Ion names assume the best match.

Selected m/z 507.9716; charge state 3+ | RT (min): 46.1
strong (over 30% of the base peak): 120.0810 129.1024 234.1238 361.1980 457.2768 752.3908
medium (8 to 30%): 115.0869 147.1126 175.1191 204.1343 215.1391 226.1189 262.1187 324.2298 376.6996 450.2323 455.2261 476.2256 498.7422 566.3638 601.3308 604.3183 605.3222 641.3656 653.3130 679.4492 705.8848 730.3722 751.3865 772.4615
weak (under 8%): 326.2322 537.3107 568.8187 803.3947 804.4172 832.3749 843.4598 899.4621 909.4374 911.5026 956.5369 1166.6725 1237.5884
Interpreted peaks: 147.11 (y1), 204.13 (y2), 457.28 (y5), 601.33 (y7), 730.37 (y8), 843.46 (y9), 956.54 (y10), 1166.67 (y12), 566.36 (b5), 679.45 (b6), 129.10 (y1-H2O)
Top candidate: LNKPILLEGSPGVGK (confidence 99%)
Modified residues: none
Formula: C69H120N18O20
Calculated mass: 1520.8926 Da
Precursor error: +0.2 ppm
Bonds covered: 8 of 14
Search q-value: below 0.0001
Protein match: Midasin (Mdn1, A2ANY6)
Species: Mus musculus
Precursor neutral mass: 1520.893 Da

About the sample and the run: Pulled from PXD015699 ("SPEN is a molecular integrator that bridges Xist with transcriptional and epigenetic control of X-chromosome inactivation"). The sample was sourced from Mus musculus. Experimental condition: material: nuclear extract; extract: GFP-trap immunoprecipitate. The digest was prepared with trypsin. Spectra were acquired by HCD fragmentation; the instrument was Q Exactive HF-X.